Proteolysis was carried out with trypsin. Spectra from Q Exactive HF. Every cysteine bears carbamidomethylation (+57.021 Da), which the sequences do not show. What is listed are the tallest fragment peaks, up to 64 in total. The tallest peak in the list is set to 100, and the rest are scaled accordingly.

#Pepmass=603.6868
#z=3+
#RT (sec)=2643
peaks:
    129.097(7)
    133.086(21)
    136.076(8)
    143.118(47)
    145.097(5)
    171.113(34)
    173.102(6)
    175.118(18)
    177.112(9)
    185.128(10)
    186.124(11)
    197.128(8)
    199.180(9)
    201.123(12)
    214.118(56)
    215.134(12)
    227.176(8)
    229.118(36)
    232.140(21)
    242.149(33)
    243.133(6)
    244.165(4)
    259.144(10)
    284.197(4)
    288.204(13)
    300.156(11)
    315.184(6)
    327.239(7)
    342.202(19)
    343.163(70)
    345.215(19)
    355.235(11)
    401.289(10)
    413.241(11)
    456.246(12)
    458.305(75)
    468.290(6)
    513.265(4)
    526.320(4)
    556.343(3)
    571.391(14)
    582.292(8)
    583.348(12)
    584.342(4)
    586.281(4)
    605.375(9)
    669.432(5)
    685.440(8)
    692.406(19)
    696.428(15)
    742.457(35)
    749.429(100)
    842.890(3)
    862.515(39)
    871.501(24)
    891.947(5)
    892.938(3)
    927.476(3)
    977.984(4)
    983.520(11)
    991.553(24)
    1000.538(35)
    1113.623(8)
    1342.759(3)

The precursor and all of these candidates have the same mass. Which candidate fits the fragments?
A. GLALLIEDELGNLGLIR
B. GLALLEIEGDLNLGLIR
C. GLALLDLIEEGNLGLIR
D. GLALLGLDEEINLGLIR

C.

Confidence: high, 99%
Peak labels: [(175.118, "y1+"), (288.204, "y2+"), (401.289, "y3+"), (458.305, "y4+"), (571.391, "y5+"), (685.440, "y6+"), (742.457, "y7+"), (871.501, "y8+"), (1000.538, "y9+"), (1113.623, "y10+"), (171.113, "b2+"), (242.149, "b3+"), (355.235, "b4+"), (583.348, "b6+"), (696.428, "b7+"), (983.520, "y9-NH3+"), (143.118, "a2+"), (327.239, "a4+"), (284.197, "internal LGL"), (342.202, "internal LLD"), (413.241, "internal ALLD")]